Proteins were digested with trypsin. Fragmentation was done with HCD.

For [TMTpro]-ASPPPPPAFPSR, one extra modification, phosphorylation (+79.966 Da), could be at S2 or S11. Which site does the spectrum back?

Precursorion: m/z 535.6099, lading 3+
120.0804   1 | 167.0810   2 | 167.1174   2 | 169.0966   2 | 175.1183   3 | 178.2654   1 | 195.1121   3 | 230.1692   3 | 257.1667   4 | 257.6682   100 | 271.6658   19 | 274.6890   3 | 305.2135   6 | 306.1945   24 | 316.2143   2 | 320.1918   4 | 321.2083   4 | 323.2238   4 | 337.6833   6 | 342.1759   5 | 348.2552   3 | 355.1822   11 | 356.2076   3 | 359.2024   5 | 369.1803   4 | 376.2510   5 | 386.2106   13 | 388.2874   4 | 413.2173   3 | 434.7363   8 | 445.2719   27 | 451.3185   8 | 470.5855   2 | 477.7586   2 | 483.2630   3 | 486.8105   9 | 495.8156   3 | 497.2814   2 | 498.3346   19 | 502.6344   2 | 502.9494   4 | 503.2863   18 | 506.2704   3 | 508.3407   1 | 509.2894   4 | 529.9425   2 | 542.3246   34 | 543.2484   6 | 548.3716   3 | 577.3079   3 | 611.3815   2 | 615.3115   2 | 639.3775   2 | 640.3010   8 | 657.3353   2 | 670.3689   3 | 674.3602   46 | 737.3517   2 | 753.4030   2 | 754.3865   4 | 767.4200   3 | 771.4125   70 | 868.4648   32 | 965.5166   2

Localized to S2: [TMTpro]-AS[Phospho]PPPPPAFPSR. Localization to S2 is in line with y6 at 674.3602, y7 at 771.4125 and y8 at 868.4648; localization to S11 is not.

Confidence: secure, 99%
Peak assignments: y7 = 771.4125, y6 = 674.3602, b3-H3PO4 = 542.3246, y8 = 868.4648, b2-H3PO4 = 445.2719, y7(2+) = 386.2106, b3 = 640.3010, y8(2+) = 434.7363, whole tag = 305.2135, b2 = 543.2484, y6(2+) = 337.6833, b1 = 376.2510, y3 = 359.2024, y3-NH3 = 342.1759, y7-NH3 = 754.3865, parent-H3PO4(3+) = 502.9494, y9(2+) = 483.2630, y1 = 175.1183, a1 = 348.2552, y5 = 577.3079, internal-PP = 195.1121, y4 = 506.2704, internal-PPAF = 413.2173, b4 = 737.3517, y9 = 965.5166, internal-PP-CO = 167.1174, b4-H3PO4 = 639.3775, y6-NH3 = 657.3353, y7-H2O = 753.4030, internal-PA = 169.0966, imm(F) = 120.0804